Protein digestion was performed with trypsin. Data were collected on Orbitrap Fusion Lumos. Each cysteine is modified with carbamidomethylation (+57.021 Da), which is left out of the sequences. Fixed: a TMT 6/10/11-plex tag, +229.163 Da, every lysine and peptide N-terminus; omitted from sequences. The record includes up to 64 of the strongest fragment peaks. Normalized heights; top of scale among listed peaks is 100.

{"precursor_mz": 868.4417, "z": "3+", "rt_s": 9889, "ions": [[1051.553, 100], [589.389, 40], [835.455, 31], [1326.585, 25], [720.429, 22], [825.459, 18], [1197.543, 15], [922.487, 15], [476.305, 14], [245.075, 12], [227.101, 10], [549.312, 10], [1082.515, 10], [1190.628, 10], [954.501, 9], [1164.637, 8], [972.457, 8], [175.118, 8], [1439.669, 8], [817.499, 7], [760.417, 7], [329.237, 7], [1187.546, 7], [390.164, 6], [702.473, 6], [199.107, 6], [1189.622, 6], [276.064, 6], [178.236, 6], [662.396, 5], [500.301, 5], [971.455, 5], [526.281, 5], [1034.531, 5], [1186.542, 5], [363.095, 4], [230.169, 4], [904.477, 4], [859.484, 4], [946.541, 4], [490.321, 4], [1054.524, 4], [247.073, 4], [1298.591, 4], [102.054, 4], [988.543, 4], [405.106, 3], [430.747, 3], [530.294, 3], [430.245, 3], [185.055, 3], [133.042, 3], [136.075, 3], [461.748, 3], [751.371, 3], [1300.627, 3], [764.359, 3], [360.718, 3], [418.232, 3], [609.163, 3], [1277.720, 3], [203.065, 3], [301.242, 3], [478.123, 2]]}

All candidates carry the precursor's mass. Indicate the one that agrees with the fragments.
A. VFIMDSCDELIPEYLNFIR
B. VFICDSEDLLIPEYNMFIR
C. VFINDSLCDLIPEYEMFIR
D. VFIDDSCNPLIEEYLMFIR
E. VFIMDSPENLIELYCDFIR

Option A.

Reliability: 99%
Marked peaks:
ion	m/z
y(1)	175.118
y(4)	549.312
y(5)	662.396
y(6)	825.459
y(7)	954.501
y(8)	1051.553
y(8)++	526.281
y(9)	1164.637
y(10)	1277.720
b(1)	329.237
b(2)	476.305
b(3)	589.389
b(4)	720.429
b(5)	835.455
b(6)	922.487
b(7)	1082.515
b(8)	1197.543
b(9)	1326.585
b(10)	1439.669
y(8)-NH3	1034.531
b(6)-H2O	904.477
a(1)	301.242
a(7)	1054.524
a(9)	1298.591
DS-H2O internal	185.055
PE-CO internal	199.107
DS internal	203.065
PE internal	227.101
DE internal	245.075
MD internal	247.073
CD internal	276.064
DSC internal	363.095
PEY internal	390.164
CDE internal	405.106
DSCD internal	478.123
PEYLNF internal	764.359
imm E	102.054
imm C(cam)	133.042
imm Y	136.075
cleaved tag	230.169